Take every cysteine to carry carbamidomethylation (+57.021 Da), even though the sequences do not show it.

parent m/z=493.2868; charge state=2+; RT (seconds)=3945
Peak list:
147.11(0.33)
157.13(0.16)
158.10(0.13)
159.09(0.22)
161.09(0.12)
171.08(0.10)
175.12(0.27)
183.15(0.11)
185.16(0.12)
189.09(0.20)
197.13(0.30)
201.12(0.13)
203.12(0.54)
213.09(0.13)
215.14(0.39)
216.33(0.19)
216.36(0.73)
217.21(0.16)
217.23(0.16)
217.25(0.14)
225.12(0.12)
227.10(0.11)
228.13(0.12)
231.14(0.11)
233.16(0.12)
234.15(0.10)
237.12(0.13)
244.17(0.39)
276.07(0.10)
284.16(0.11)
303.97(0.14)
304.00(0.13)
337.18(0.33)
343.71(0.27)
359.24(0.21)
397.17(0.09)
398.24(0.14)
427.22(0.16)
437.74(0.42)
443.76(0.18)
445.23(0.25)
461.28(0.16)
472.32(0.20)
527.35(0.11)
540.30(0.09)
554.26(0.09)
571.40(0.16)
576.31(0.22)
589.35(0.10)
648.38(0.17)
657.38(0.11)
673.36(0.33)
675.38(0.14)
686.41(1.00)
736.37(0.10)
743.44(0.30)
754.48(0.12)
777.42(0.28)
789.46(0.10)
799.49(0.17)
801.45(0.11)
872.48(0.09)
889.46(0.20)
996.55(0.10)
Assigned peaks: {"175.12": "y1+", "215.14": "a2+", "225.12": "b2-H2O+", "343.71": "y6++", "359.24": "y3+", "397.17": "b4-H2O+", "472.32": "y4+", "571.40": "y5+", "686.41": "y6+", "743.44": "y7+"}
ID: EIGDVLLAR (very high)
Molecular formula: C43H76N12O14 | Precursor error: -1.4 ppm | Share of listed intensity explained: 24% | Backbone bonds with an ion: 6 of 8 | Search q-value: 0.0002 | Protein: Rho guanine nucleotide exchange factor 1 (ARHGEF1, A0AAA9TE39) | Protein positions: 619-627 | Order not fixed by the main ion series: E1-I2, L7-A8

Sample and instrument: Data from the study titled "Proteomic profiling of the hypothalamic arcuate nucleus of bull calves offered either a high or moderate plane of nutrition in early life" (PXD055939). Sample species: Bos taurus. Sample conditions: material: hypothalamic arcuate nucleus. Proteins were cut into peptides with trypsin. Instrument: Q Exactive HF (fragmentation by HCD).